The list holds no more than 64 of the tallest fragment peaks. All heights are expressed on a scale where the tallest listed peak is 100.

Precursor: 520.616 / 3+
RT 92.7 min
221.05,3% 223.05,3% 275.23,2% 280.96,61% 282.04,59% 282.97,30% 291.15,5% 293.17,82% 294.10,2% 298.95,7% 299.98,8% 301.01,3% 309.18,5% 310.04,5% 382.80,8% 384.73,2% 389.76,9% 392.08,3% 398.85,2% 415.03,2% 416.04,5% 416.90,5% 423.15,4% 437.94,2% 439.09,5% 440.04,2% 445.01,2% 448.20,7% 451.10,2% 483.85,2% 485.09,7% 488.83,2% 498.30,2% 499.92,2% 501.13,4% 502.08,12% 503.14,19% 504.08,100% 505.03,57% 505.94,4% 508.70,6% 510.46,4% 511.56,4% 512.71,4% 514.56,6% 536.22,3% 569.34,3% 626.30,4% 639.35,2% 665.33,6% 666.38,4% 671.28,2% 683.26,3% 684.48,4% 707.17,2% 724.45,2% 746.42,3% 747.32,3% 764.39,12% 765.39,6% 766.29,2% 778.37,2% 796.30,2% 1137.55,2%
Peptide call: FASFETIVELIYK - 99%
Backbone bonds with an ion: 5 of 12; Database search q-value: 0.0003; Neutral mass: 1558.826 Da; Order taken from the database: F1-T6, I11-K13
Annotated peaks:
mz,ion
504.08,b(9)-H2O²⁺
293.17,y(2)-NH3
764.39,y(6)
389.76,b(7)-H2O²⁺
382.80,y(6)²⁺
448.20,b(8)²⁺
765.39,y(6) 13C
512.71,b(9)²⁺
423.15,y(3)
683.26,b(6)
536.22,y(4)
569.34,b(10)²⁺
796.30,b(7)
1137.55,b(10)

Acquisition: Protein cleavage by trypsin. How were the ions fragmented? By CID. MS2 resolution: low (0.5 m/z tolerance).